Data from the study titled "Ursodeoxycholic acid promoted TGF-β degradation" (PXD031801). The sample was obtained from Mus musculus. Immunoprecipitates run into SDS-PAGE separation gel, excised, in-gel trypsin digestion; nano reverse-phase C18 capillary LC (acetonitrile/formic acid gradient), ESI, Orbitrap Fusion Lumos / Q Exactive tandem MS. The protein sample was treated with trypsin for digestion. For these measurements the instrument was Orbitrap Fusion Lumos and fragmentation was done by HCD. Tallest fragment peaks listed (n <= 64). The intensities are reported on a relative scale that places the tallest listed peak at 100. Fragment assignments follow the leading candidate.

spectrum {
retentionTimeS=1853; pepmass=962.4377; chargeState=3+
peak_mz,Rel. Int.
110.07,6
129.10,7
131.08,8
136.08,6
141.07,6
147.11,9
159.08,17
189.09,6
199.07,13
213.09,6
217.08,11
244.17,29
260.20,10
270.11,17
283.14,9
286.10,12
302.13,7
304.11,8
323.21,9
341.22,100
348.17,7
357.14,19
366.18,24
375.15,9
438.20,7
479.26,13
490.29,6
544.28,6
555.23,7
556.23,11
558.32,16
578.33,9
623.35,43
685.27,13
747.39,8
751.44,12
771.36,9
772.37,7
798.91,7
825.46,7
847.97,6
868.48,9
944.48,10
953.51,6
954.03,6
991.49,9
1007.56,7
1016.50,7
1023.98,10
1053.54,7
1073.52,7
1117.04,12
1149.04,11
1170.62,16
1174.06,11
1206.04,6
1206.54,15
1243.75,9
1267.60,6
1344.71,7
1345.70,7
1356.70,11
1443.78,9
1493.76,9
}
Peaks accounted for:
mz,ion
110.07,immonium H
129.10,y1-H2O+
131.08,a2+
136.08,immonium Y
141.07,b2-H2O+
147.11,y1+
159.08,b2+
189.09,internal SE-CO
199.07,internal SE-H2O
217.08,internal SE
244.17,y2+
270.11,b3-H2O+
283.14,internal PGQ
286.10,internal SES-H2O
302.13,internal SVD
304.11,internal SES
323.21,y3-H2O+
341.22,y3+
357.14,b4-H2O+
375.15,b4+
623.35,y6+
747.39,y12++
751.44,y7+
1007.56,y9+
1023.98,y17++
1149.04,y19++
1170.62,y10+
1206.54,y20++
1356.70,y11+
1493.76,y12+
Putative peptide: ASESVDSYGN(deam)SFM(ox)HWYQQKPGQPPK
Confidence in the match: more likely than not
Alternatives: ASESVDSYGNSFM(ox)HWYQQKPGQPPK picked at isotope +1 - less likely
Either deamidation, or the instrument picked a heavier isotope.
Measured neutral mass: 2884.291 Da